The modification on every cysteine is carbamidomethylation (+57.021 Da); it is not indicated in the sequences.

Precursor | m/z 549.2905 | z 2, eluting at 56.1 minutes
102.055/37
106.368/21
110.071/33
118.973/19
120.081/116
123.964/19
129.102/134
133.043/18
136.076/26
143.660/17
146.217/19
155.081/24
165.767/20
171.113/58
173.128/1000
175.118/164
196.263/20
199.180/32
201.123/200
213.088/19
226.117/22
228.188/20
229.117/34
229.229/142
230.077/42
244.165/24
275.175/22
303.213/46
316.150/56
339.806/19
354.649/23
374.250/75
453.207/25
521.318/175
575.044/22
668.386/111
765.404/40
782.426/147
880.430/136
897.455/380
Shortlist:
1. SLDNFFAKR [confident, 99%]
Modified residues: none
Elemental formula: C50H76N14O14
Calculated mass: 1096.5665 Da
Intensity explained: 77%
Bond coverage: 7 of 8
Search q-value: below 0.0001
Protein: Protein CDV3 homolog (CDV3, Q9UKY7)
Order not fixed by the main ion series: S1-L2
Explained peaks: 175.12 y1 +R, 303.21 y2 +K, 374.25 y3 +A, 521.32 y4 +F, 668.39 y5 +F, 782.43 y6 +N, 897.46 y7 +D, 201.12 b2 +SL, 316.15 b3 +D, 765.40 y6-NH3, 880.43 y7-NH3, 173.13 a2, 229.12 int. LD, 230.08 int. DN, 120.08 immonium F

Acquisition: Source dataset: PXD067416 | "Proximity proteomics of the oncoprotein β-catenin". Material from Homo sapiens was analysed. Sample conditions: strain: HEK293T; material: cells, streptavidin pull-down of biotinylated proteins; treatment: biotin; dose: 500 µM biotin; time: 3 h biotin labelling; medium: DMEM with 10% fetal bovine serum. Protease: trypsin. These are HCD spectra acquired on LTQ Orbitrap Velos.